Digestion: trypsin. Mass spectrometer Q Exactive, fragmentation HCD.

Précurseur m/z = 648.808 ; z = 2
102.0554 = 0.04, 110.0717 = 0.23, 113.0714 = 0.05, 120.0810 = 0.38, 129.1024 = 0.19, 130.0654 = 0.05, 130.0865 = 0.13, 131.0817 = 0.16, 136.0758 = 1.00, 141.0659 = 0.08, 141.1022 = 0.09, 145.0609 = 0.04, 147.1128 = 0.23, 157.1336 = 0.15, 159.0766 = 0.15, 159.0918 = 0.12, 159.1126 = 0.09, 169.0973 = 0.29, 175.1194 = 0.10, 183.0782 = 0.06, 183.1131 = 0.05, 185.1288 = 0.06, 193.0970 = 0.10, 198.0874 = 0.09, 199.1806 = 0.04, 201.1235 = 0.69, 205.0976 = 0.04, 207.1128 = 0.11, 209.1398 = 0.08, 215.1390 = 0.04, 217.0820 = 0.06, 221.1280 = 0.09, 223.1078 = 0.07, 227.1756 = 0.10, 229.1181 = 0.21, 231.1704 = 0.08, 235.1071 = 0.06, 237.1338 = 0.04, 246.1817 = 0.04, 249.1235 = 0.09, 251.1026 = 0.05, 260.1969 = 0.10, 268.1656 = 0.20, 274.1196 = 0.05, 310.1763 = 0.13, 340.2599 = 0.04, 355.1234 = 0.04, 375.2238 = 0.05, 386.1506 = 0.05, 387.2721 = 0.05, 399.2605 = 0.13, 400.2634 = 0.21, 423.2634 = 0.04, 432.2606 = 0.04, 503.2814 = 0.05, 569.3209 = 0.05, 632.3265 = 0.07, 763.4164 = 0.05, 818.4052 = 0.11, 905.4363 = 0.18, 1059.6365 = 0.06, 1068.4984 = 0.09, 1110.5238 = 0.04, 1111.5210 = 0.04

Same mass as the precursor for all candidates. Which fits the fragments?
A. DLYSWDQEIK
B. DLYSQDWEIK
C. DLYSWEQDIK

C; DLYSWEQDIK.

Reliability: very strong
Ion assignments: 136.08 Imm-Y, 201.12 a2, 147.11 y1, 229.12 b2, 129.10 y1-H2O, 905.44 y7, 130.09 y1-NH3, 159.09 Imm-W, 818.41 y6, 260.20 y2, 1068.50 y8, 632.33 y5, 503.28 y4, 375.22 y3, 102.06 Imm-E